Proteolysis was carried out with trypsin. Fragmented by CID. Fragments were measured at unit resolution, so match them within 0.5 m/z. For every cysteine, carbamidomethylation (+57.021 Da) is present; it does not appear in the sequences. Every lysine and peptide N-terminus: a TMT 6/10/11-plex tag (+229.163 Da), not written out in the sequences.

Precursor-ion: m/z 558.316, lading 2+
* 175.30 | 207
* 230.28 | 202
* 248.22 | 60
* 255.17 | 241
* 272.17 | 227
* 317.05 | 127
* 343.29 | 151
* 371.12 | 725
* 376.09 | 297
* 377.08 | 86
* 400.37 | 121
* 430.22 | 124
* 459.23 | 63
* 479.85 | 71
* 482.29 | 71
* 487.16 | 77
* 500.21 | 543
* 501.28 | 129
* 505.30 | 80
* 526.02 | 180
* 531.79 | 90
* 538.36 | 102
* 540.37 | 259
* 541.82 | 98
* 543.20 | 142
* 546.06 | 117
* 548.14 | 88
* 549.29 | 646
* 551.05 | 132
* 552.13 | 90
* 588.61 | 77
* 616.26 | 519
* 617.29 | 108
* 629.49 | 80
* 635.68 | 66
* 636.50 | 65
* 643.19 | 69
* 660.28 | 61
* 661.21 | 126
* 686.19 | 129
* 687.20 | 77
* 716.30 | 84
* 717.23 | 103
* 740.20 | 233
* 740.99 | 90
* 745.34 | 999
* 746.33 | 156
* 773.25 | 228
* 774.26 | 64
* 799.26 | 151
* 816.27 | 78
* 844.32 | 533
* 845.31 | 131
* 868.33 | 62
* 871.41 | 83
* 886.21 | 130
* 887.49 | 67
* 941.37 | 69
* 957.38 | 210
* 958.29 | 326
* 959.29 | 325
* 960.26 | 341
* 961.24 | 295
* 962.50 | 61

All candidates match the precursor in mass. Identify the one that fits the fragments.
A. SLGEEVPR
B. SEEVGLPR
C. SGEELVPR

Best fit: A
The counts of b and y ions that match are 16 for A, 8 for B and 9 for C.

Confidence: secure
Peaks accounted for: 255.17 y(2)-NH3 | 272.17 y(2) | 317.05 b(1) | 371.12 y(3) | 400.37 y(7)(2+) | 430.22 b(2) | 459.23 a(3) | 482.29 y(4)-H2O | 487.16 b(3) | 500.21 y(4) | 501.28 y(4) isotope | 549.29 prec-H2O(2+) | 616.26 b(4) | 617.29 b(4) isotope | 686.19 y(6) | 745.34 b(5) | 746.33 b(5) isotope | 799.26 y(7) | 844.32 b(6) | 845.31 b(6) isotope | 941.37 b(7)